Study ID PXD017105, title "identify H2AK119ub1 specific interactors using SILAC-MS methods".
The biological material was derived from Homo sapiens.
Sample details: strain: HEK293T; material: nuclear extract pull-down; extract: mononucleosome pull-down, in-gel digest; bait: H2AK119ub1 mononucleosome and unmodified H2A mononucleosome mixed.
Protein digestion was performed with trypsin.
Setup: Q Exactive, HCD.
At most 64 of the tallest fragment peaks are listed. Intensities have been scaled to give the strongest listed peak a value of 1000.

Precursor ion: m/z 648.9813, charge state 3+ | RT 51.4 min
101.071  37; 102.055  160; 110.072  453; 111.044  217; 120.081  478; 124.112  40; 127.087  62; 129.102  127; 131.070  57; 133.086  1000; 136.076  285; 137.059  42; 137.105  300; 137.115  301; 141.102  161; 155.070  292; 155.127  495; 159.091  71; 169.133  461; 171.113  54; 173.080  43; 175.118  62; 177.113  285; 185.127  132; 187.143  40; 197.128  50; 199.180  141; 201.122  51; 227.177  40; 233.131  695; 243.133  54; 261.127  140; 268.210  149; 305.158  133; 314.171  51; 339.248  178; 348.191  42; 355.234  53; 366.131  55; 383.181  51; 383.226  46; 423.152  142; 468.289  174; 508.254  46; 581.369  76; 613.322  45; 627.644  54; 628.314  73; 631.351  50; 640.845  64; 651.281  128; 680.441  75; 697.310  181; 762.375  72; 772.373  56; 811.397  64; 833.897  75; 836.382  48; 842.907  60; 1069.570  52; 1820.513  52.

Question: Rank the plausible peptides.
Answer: M[Oxidation]IEENSHC[Carbamidomethyl]TFVIEALK[Label:13C(6)15N(2)]
Reliability: 0.99

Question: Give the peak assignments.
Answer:
immonium E: 102.06
immonium H: 110.07
immonium F: 120.08
y1-H2O: 137.12
y1: 155.13
b2-CH4SO: 197.13
a2: 233.13
b2: 261.13
y2: 268.21
int IEA: 314.17
y3: 339.25
int TFV: 348.19
y4: 468.29
y5: 581.37
y10²⁺: 613.32
p-CH4SO³⁺: 627.64
y6: 680.44
y14-H2O²⁺: 833.90
y14²⁺: 842.91

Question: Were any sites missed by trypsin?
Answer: It has none.